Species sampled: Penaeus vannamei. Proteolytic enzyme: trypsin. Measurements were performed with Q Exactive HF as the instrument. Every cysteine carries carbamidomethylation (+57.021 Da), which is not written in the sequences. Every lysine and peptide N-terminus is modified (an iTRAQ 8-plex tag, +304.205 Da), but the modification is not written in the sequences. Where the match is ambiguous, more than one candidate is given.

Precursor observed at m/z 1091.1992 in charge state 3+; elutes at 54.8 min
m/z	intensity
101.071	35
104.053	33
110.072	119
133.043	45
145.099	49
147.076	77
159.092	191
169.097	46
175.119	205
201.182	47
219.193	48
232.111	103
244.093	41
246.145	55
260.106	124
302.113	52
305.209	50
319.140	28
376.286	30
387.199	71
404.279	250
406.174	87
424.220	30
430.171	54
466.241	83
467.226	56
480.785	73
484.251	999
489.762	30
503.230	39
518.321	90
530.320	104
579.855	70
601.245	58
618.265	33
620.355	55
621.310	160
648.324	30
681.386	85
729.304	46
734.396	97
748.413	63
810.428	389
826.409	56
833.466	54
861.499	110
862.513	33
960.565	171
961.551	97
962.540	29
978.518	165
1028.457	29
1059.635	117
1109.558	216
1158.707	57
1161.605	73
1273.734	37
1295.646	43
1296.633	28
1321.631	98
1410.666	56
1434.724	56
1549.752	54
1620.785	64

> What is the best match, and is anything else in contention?
VNYEPAMWDQLADLCAEQVLHPPDR - almost certain, 99%

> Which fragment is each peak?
{"y1": 175.119, "y3": 387.199, "y4": 484.251, "y5": 621.310, "y6": 734.396, "y7": 833.466, "y10": 1161.605, "y11": 1321.631, "y12": 1434.724, "y13": 1549.752, "y14": 1620.785, "b1": 404.279, "b2": 518.321, "b3": 681.386, "b4": 810.428, "b6": 978.518, "b7": 1109.558, "b8": 1295.646, "b9": 1410.666, "y4-H2O": 466.241, "y4-NH3": 467.226, "a1": 376.286, "int PA": 169.097, "int DQ": 244.093, "int WD": 302.113, "int WDQ": 430.171, "int PAMWD": 601.245, "int PAMWDQ": 729.304, "Q immonium": 101.071, "M immonium": 104.053, "H immonium": 110.072, "C(cam) immonium": 133.043, "W immonium": 159.092}

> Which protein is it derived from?
Glutamyl aminopeptidase (C7M84_015081, A0A423SRS7), residues 190 to 214.

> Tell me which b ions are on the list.
b1, b2, b3, b4, b6, b7, b8 and b9.

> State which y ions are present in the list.
y1, y3, y4, y5, y6, y7, y10, y11, y12, y13 and y14.

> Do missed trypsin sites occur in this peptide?
Zero missed sites.